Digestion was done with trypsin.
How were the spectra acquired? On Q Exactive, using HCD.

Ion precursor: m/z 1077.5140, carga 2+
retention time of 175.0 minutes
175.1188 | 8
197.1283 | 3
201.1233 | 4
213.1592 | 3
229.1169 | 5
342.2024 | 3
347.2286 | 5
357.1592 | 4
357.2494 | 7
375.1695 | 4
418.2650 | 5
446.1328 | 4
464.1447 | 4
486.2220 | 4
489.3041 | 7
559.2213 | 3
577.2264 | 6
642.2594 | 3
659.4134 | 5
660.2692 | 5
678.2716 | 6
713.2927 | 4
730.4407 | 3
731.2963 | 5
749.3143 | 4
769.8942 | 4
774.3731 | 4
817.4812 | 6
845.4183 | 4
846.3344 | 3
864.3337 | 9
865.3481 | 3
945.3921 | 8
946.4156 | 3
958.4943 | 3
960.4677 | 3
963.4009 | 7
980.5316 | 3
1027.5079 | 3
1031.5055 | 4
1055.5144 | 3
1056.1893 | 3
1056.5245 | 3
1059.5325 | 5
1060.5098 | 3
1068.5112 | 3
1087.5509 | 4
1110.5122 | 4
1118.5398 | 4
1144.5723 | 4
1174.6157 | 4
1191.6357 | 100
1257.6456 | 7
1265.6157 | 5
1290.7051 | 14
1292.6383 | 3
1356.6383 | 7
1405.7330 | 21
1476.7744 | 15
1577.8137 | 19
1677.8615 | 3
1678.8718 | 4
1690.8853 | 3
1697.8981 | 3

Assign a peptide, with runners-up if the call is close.
DSTC[Carbamidomethyl]LTADVPNYSAGLAASIK
Estimated confidence: 90%
Could also be: none in contention

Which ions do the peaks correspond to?
197.1283 is int. VP | 201.1233 is int. SI | 347.2286 is y3 | 357.1592 is int. TC[Carbamidomethyl]L-H2O | 375.1695 is int. TC[Carbamidomethyl]L | 418.2650 is y4 | 446.1328 is b4-H2O | 464.1447 is b4 | 489.3041 is y5 | 559.2213 is b5-H2O | 577.2264 is b5 | 659.4134 is y7 | 660.2692 is b6-H2O | 678.2716 is b6 | 730.4407 is y8 | 731.2963 is b7-H2O | 749.3143 is b7 | 817.4812 is y9 | 846.3344 is b8-H2O | 864.3337 is b8 | 945.3921 is b9-H2O | 963.4009 is b9 | 980.5316 is y10 | 1068.5112 is precursor-H2O²⁺ | 1174.6157 is y12-NH3 | 1191.6357 is y12 | 1290.7051 is y13 | 1405.7330 is y14 | 1476.7744 is y15 | 1577.8137 is y16 | 1690.8853 is y17